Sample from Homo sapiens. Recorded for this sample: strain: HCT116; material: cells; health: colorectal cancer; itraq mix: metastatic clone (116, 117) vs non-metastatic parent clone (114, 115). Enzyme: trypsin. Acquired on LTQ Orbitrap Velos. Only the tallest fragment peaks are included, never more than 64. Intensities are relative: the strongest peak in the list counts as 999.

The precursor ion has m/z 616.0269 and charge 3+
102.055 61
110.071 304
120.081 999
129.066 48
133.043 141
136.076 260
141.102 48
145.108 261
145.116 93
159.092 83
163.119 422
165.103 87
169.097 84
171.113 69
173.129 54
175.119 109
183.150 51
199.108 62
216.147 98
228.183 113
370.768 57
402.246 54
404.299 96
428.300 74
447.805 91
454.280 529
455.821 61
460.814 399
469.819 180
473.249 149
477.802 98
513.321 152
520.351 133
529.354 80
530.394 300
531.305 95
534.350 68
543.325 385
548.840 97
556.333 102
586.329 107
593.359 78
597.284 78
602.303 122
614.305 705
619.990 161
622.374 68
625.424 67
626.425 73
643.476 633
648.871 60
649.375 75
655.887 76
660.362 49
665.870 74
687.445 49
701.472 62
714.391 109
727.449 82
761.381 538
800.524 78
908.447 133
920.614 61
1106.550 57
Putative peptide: [iTRAQ4plex]-LK[iTRAQ4plex]LPPTFFC[Carbamidomethyl]YK[iTRAQ4plex] (high)
Modified residues: an iTRAQ 4-plex tag on the N-terminus, an iTRAQ 4-plex tag on K2, carbamidomethylation on C9 and an iTRAQ 4-plex tag on K11
Formula: C82[13C]9H140N17[15N]3O18S
Mass error: +0.0 ppm
Matched intensity: 55%
Protein match: E3 SUMO-protein ligase RanBP2 (RANBP2, P49792)
Residues whose order the peaks leave open: L1-K2, P5-T6, Y10-K11
Peak labels: y2 454.280; y3 614.305; y4 761.381; y5 908.447; y7 1106.550; y8^2+ 602.303; b2 530.394; b3 643.476; b4^2+ 370.768; b6^2+ 469.819; y3-17 597.284; b6-18 920.614; b6-18^2+ 460.814; b7-18^2+ 534.350; internal PT-28 171.113; internal PT 199.108; imm. F 120.081; imm. C(cam) 133.043; imm. Y 136.076; whole tag 145.108